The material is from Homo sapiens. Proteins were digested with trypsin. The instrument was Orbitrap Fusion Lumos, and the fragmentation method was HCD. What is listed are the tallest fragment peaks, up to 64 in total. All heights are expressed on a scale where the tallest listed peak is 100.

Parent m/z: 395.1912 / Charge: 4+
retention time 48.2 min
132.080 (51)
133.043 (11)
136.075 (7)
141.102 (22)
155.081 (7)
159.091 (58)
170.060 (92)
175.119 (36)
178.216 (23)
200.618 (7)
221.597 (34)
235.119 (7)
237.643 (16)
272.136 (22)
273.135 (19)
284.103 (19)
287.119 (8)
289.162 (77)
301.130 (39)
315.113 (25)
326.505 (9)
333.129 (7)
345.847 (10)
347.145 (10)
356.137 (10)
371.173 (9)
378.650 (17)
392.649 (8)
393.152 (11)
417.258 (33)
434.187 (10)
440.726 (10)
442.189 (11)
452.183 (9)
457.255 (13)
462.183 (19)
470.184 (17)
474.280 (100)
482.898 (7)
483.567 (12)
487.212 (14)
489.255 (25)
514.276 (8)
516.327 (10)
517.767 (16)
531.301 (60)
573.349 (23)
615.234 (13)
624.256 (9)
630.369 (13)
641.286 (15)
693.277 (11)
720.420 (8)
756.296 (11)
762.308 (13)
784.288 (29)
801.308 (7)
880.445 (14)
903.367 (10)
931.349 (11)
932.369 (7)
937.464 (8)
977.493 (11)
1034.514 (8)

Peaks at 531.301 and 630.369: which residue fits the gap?
The difference is 99.068, which corresponds to valine (V), residue mass 99.068.

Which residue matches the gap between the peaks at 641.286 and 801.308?
The spacing of 160.022 matches cysteine (C) with carbamidomethylation, whose residue mass is 160.031.

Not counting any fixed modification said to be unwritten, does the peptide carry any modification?
Yes, carbamidomethylation on C6 and a diglycine remnant of ubiquitin on K9.

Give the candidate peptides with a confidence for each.
1. WYHPGC[Carbamidomethyl]FVK[GG]NR, confident

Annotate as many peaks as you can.
133.043 imm. C(cam); 136.075 imm. Y; 159.091 imm. W; 175.119 y1; 272.136 y2-NH3; 289.162 y2; 315.113 PGC[Carbamidomethyl] internal; 462.183 PGC[Carbamidomethyl]F internal; 487.212 b3; 514.276 y3-NH3; 531.301 y3; 630.369 y4; 641.286 b5; 801.308 b6; 937.464 y6

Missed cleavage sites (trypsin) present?
No site was missed.

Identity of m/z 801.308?
Peak at m/z 801.308, assigned b6: the first 6 residues (WYHPGC), charge 1+.

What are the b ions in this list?
b3, b5 and b6.

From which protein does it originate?
Poly [ADP-ribose] polymerase 1 (PARP1, P09874), residues 157 to 167.